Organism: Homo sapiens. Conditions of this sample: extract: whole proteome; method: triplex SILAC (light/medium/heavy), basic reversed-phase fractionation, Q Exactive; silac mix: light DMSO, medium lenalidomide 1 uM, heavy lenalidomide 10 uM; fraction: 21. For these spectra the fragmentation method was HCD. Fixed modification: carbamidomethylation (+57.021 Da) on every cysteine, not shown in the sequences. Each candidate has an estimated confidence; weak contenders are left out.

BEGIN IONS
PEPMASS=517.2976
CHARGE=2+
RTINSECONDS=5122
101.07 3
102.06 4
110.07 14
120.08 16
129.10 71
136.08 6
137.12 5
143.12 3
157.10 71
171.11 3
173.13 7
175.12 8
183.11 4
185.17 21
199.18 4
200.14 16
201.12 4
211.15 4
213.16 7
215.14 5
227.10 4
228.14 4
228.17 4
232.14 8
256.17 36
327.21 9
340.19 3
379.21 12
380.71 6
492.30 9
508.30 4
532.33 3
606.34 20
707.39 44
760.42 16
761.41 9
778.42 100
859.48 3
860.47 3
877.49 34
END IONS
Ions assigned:
y1	175.12
y2	232.14
y3	379.21
y4	492.30
y5	606.34
y6	707.39
y7	778.42
y8	877.49
b1	157.10
b2	256.17
b3	327.21
b8	859.48
y7-H2O	760.42
y7-H2O^2	380.71
y8-NH3	860.47
a1	129.10
a2	228.17
parent-H2O^2	508.30
VA-CO internal	143.12
VA internal	171.11
NL-CO internal	200.14
NL internal	228.14
imm(F)	120.08
Leading candidate: [+43.0058]-LVATNLFGR [secure, 99%]
Modified residues: carbamylation on the N-terminus
Precursor error: +8.7 ppm
Cleavages seen: 8 of 8
Observed mass: 1032.581 Da
Stretches of unproven order: none